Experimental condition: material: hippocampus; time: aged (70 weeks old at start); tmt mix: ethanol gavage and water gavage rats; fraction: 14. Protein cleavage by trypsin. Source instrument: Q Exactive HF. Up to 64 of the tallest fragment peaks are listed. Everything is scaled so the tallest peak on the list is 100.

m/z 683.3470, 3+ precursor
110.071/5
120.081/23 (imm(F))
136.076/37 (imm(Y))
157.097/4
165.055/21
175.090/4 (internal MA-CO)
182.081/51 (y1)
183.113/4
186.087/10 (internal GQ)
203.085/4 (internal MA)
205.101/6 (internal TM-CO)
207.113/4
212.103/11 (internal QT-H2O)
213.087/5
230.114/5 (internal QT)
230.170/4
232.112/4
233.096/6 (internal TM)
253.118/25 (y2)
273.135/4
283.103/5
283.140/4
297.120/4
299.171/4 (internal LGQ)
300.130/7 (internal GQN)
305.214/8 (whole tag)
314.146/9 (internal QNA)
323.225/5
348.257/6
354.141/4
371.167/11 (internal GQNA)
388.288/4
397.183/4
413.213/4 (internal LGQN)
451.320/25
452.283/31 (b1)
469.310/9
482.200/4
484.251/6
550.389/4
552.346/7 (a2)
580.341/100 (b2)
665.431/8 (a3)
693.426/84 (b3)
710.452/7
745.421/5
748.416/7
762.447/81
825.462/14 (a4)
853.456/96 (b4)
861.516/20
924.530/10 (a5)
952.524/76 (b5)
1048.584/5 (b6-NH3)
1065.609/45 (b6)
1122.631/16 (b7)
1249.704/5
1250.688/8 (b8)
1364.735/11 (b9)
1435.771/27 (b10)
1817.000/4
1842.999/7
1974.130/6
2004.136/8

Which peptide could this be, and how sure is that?
(+304.21)-FQLC(+57.02)VLGQNAQTMAY
Conf.: near certain, 99%
Alternative assignments: nothing close

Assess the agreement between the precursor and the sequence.
The mass error is 0.0 ppm, as the calculated m/z is 683.3470.